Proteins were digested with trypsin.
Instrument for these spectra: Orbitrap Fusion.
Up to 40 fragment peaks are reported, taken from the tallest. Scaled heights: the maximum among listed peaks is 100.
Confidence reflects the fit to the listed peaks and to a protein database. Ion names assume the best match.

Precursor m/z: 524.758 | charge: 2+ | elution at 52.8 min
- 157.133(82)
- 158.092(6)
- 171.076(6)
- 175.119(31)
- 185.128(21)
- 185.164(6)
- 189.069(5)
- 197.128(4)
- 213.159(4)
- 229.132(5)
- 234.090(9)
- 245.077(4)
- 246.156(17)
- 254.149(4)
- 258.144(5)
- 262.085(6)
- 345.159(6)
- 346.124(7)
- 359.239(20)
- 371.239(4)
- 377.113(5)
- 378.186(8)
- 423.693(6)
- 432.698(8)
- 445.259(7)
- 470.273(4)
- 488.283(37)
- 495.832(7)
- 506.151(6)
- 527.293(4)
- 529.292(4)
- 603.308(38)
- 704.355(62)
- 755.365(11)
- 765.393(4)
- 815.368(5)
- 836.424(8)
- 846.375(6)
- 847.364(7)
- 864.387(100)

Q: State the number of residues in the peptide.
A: Peptide length = 9 residues.

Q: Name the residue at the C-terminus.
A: Arginine [R].

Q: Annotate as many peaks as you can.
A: {"157.133": "a2", "158.092": "y1-NH3", "175.119": "y1", "185.128": "b2", "229.132": "y2-NH3", "234.090": "internal-C(+57.02)T-CO", "245.077": "internal-DE", "246.156": "y2", "262.085": "internal-C(+57.02)T", "345.159": "b3", "346.124": "internal-TDE", "359.239": "y3", "377.113": "internal-C(+57.02)TD", "423.693": "y7-H2O++", "432.698": "y7++", "470.273": "y4-H2O", "488.283": "y4", "506.151": "internal-C(+57.02)TDE", "603.308": "y5", "704.355": "y6", "846.375": "y7-H2O", "847.364": "y7-NH3", "864.387": "y7"}

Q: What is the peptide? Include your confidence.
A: {"ALC(+57.02)TDEIAR": 0.99}

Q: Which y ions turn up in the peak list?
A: y1, y2, y3, y4, y5, y6 and y7.

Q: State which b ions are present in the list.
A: b2 and b3.